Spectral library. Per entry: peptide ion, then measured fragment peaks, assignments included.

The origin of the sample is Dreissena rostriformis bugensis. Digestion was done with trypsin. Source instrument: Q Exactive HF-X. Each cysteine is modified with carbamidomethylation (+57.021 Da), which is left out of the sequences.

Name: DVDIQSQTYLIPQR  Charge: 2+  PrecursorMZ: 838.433
101.071 (113) [imm. Q]; 110.072 (198); 120.081 (330); 129.103 (363); 130.087 (113); 136.076 (281) [imm. Y]; 147.113 (141); 159.092 (180)
169.134 (58); 173.128 (69); 175.120 (313) [y1]; 178.053 (57); 185.165 (143); 187.108 (217) [a2]; 187.143 (68); 197.129 (88)
199.108 (76); 200.140 (65); 201.124 (157); 210.025 (88); 212.104 (78); 215.102 (179) [b2]; 215.140 (170); 216.097 (110) [int. QS]
226.119 (82) [int. PQ]; 228.135 (106); 233.165 (68); 242.151 (74) [int. IQ]; 243.135 (75); 251.151 (74); 315.202 (86); 330.129 (397) [b3]
383.201 (80) [y3-17]; 400.230 (999) [y3]; 443.213 (61) [b4]; 477.231 (59); 513.314 (231) [y4]; 578.884 (58); 626.402 (58) [y5]; 636.288 (61)
645.366 (140); 662.349 (63); 667.366 (71); 751.356 (115); 760.394 (91); 761.385 (103); 789.467 (58) [y6]; 820.424 (66)
824.888 (94); 890.504 (123) [y7]; 923.449 (165); 924.464 (96); 939.496 (165); 1017.478 (68); 1018.518 (89); 1019.537 (95)
1023.511 (72); 1036.538 (71); 1081.452 (62); 1105.595 (338) [y9]; 1116.512 (69); 1118.486 (75); 1179.078 (61); 1233.645 (229) [y10]
Certainty: very strong